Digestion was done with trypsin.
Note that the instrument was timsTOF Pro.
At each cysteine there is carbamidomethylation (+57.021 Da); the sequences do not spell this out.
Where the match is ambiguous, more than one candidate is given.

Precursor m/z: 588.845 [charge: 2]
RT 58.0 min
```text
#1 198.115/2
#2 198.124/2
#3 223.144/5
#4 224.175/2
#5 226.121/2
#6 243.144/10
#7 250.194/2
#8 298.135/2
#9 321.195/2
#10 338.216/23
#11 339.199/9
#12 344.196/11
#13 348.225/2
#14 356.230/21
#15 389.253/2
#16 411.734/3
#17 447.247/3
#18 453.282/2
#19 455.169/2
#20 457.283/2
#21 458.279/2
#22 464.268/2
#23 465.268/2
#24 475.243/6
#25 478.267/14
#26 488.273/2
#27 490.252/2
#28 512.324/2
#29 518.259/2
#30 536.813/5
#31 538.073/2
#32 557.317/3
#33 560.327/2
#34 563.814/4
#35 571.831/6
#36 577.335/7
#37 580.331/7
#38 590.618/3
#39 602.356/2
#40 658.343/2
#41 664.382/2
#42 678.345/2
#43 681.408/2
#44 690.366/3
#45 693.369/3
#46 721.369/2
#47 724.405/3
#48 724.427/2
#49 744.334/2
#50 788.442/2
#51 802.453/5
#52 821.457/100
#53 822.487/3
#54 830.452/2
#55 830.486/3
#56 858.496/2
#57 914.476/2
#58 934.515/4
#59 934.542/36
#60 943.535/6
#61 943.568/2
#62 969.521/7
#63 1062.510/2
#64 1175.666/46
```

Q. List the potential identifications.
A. NKLPFVMISK
Probability: 99%

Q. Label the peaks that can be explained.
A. 478.267 [y(4)+] | 577.335 [y(5)+] | 724.405 [y(6)+] | 821.457 [y(7)+] | 934.542 [y(8)+] | 243.144 [b(2)+] | 356.230 [b(3)+] | 453.282 [b(4)+] | 830.452 [b(7)+] | 943.535 [b(8)+] | 226.121 [b(2)-NH3+] | 338.216 [b(3)-H2O+] | 339.199 [b(3)-NH3+] | 681.408 [b(6)-H2O+] | 580.331 [precursor-NH3++] | 344.196 [internal PFV] | 457.283 [internal LPFV]

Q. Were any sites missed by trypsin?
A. Yes, 1: after K2.

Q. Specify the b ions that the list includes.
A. b2, b3, b4, b7 and b8.

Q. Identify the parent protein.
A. Acetyl-coenzyme A carboxylase carboxyl transferase subunit beta (accD, A5FJY2), residues 153 to 162.

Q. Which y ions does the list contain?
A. y4, y5, y6, y7 and y8.